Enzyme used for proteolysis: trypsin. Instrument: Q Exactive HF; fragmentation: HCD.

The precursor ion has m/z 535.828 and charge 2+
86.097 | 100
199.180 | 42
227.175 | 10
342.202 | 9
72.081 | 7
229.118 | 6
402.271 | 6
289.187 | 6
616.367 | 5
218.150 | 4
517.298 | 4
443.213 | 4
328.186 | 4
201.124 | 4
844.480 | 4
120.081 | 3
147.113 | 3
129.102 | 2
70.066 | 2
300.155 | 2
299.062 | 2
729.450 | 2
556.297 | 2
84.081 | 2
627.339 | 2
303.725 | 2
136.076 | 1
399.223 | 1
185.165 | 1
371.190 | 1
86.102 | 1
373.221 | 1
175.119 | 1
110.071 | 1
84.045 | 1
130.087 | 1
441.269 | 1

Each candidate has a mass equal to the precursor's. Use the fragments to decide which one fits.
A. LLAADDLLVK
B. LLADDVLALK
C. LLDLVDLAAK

C, peptide LLDLVDLAAK.

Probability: 99%
Identified fragments: 72.08 imm(V) | 84.08 imm(K-NH3) | 86.10 imm(L/I) | 129.10 y1-H2O | 130.09 y1-NH3 | 147.11 y1 | 199.18 a2 | 201.12 y2-NH3 | 218.15 y2 | 227.18 b2 | 229.12 int LD | 289.19 y3 | 300.16 int DLA | 328.19 int DLV | 342.20 b3 | 371.19 int DLAA | 399.22 int VDLA | 402.27 y4 | 441.27 int LDLV | 443.21 int DLVD | 517.30 y5 | 616.37 y6 | 729.45 y7 | 844.48 y8